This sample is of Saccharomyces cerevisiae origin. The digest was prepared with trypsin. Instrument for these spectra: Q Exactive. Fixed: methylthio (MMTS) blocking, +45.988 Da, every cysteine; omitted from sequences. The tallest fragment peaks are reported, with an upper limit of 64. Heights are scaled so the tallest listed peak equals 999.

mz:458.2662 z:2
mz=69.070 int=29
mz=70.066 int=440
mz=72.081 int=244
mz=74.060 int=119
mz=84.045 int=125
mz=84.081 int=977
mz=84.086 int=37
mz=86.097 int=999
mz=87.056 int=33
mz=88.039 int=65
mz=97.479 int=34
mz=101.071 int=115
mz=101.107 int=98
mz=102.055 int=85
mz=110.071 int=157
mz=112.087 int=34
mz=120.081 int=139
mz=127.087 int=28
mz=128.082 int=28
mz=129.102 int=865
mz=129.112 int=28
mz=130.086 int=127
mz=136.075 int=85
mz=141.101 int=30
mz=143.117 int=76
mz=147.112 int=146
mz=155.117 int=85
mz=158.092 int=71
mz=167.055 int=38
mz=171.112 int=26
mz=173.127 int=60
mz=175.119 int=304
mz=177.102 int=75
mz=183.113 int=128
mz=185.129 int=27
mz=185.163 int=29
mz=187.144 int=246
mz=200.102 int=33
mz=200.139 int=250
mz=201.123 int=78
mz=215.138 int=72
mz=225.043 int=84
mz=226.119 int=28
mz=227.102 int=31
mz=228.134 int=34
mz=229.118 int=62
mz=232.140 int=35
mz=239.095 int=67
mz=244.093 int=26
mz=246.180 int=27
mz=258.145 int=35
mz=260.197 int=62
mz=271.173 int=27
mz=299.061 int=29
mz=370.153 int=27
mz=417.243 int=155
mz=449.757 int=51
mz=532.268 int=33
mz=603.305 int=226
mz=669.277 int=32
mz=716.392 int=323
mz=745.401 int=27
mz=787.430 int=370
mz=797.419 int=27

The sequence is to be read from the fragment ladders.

Precursor neutral mass is 914.518 Da (m/z 458.2662, charge state 2+).

From a start of water plus a proton (19.018), the y ions read from the C-terminal end:
y1 175.119: +156.101 = R
y3 417.243: +242.124 = perhaps E + L/I, or K + N (order unknown)
y4 532.268: +115.025 = D
y5 603.305: +71.037 = A
y6 716.392: +113.087 = L/I
y7 787.430: +71.038 = A
Beyond the last y ion, up to the whole peptide (MH+): 128.10 = K

Reading, N- to C-terminus: KALAD[242.124 Da]R (unresolved stretches are given as masses). I and L are not distinguished.

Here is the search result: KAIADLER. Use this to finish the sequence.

The gap of 242.124 is LE, calculated 242.127.
Its calculated mass is 914.519 Da, and the precursor gives 914.518.

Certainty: firm, 99%
Fragment annotation: y1 +R = 175.12, y3 +LE = 417.24, y4 +D = 532.27, y5 +A = 603.31, y6 +I = 716.39, y7 +A = 787.43, b2 +KA = 200.14, y1-NH3 = 158.09, b2-NH3 = 183.11, a1 = 101.11, precursor-NH3^2 = 449.76, imm(E-H2O) = 84.05, imm(K-NH3) = 84.08, imm(L/I) = 86.10, imm(D) = 88.04, imm(E) = 102.06, imm(R-NH3) = 112.09, imm(R) = 129.11